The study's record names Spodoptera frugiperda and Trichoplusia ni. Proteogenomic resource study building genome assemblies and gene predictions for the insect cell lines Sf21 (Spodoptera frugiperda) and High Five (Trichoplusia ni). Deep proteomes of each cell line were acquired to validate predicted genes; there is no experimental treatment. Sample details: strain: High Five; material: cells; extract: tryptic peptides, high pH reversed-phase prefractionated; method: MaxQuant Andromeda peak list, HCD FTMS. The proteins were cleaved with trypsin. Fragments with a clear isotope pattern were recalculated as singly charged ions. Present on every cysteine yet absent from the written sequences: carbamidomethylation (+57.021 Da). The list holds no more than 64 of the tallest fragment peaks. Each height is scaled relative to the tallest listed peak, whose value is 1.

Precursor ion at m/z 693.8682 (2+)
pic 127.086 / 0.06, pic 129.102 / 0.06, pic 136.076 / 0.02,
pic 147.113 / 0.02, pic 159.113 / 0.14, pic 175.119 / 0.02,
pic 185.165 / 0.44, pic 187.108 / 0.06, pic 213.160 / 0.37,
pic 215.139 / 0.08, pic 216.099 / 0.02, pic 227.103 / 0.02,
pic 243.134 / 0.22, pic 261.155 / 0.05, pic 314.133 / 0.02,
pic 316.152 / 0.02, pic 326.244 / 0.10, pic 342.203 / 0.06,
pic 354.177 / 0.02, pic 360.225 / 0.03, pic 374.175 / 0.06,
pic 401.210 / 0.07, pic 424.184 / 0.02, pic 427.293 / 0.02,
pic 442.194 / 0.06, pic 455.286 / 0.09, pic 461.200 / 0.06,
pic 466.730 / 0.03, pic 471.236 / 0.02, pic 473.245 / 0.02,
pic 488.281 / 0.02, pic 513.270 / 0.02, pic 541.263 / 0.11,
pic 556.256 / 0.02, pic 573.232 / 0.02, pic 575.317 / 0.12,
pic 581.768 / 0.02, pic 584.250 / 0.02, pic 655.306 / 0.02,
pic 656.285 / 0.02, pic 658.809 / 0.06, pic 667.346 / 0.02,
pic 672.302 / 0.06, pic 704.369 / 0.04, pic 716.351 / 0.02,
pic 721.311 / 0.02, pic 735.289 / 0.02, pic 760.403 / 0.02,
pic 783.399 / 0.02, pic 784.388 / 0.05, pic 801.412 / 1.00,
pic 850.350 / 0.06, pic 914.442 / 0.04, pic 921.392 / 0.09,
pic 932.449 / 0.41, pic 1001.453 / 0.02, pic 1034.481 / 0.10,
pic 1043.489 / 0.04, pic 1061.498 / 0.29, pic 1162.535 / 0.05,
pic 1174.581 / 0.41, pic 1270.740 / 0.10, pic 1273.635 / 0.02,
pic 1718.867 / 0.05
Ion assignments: 129.102 (y1-H2O); 147.113 (y1); 185.165 (a2); 213.160 (b2); 215.139 (internal-LE-CO); 216.099 (internal-SQ); 227.103 (internal-PE); 243.134 (internal-LE); 261.155 (y2); 314.133 (internal-PES); 326.244 (b3); 342.203 (internal-VLE); 360.225 (y3); 374.175 (internal-LEM); 401.210 (y7++); 427.293 (a4); 442.194 (internal-PESQ); 455.286 (b4); 466.730 (y8++); 473.245 (internal-VLEM); 488.281 (y4); 541.263 (internal-PESQV); 575.317 (y5); 655.306 (internal-PESQVN); 704.369 (y6); 783.399 (y7-H2O); 784.388 (y7-NH3); 801.412 (y7); 914.442 (y8-H2O); 932.449 (y8); 1043.489 (y9-H2O); 1061.498 (y9); 1174.581 (y10); 1273.635 (y11)
Best match: LVLEMPESQVNK (confidence 0.99)
Modifications: none | Error: -0.4 ppm | Share of listed intensity explained: 78% | From protein: Seipin (LOC113505082, A0A7E5WTB1) | Species: Trichoplusia ni | Observed mass: 1385.722 Da | Order taken from the database: none